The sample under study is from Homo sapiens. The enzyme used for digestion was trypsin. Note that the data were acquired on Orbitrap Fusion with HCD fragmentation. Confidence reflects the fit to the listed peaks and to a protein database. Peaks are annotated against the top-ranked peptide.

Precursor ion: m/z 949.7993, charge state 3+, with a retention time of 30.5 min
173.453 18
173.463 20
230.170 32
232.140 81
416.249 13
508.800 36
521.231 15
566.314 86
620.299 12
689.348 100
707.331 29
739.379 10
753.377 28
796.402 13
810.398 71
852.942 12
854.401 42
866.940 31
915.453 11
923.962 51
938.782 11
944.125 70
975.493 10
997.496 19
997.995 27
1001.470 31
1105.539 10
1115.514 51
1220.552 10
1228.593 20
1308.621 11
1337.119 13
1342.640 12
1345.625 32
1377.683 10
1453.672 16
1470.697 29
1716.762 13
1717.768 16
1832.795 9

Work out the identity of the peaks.
m/z 232.14: y2 +GR
m/z 521.23: y5 +SSD
m/z 620.30: y6 +V
m/z 707.33: y7 +S
m/z 854.40: y8 +F
m/z 1001.47: y9 +F
m/z 1115.51: y10 +N
m/z 1228.59: y11 +L
m/z 1342.64: y12 +N
m/z 1470.70: y13 +Q
m/z 1716.76: y15 +MD
m/z 416.25: b1 +(tmt)-W
m/z 508.80: b4 2+ +QK(tmt)D
m/z 566.31: b5 2+ +D
m/z 1377.68: b7 +MD
m/z 689.35: b7 2+
m/z 753.38: b8 2+ +Q
m/z 810.40: b9 2+ +N
m/z 866.94: b10 2+ +L
m/z 923.96: b11 2+ +N
m/z 997.50: b12 2+ +F
m/z 1308.62: b18 2+
m/z 1453.67: y13-NH3
m/z 915.45: b11-NH3 2+
m/z 1105.54: b14-H2O 2+
m/z 944.13: precursor-NH3 3+
m/z 230.17: cleaved tag
m/z 998.00: b12 2+ isotope
m/z 1717.77: y15 isotope

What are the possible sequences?
(tmt)-WQK(tmt)DDMDQNLNFFSVSSDGR
Posterior probability: 99%